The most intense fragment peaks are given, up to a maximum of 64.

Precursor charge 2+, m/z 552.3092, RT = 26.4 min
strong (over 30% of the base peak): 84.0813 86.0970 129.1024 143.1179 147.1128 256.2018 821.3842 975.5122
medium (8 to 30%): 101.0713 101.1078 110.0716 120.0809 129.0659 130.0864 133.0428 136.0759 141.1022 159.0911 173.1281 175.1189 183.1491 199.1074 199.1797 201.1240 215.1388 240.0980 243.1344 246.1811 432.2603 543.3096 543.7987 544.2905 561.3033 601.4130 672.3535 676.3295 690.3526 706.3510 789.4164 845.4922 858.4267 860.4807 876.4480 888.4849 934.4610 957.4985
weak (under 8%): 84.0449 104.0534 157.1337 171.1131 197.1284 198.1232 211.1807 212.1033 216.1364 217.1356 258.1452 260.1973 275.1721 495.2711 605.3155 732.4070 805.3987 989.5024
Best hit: KSVVEEWVK
Confidence: high, 99%
PTMs: none
Elemental formula: C51H82N12O15
Monoisotopic mass: 1102.6023 Da
Error: +1.4 ppm
Bond coverage: 8 of 8
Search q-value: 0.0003
From protein: N-acetylneuraminate lyase (PSYICH_LOCUS7811, A0A9P0CSU4)
Precursor neutral mass: 1102.604 Da
Residues whose order the peaks leave open: none
What each peak is:
147.1128 → y1+
246.1811 → y2+
432.2603 → y3+
561.3033 → y4+
690.3526 → y5+
789.4164 → y6+
888.4849 → y7+
975.5122 → y8+
216.1364 → b2+
543.3096 → b5+
672.3535 → b6+
858.4267 → b7+
957.4985 → b8+
129.1024 → y1-H2O+
130.0864 → y1-NH3+
198.1232 → b2-H2O+
199.1074 → b2-NH3+
101.1078 → a1+
543.7987 → precursor-NH3++
84.0449 → imm(E-H2O)
84.0813 → imm(K-NH3)
159.0911 → imm(W)

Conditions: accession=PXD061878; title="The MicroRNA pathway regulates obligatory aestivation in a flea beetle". Species sampled: Psylliodes chrysocephalus. Sample conditions: material: whole body, adult females (pool of 4). Enzyme used for proteolysis: trypsin. Recorded with HCD fragmentation (instrument: Q Exactive).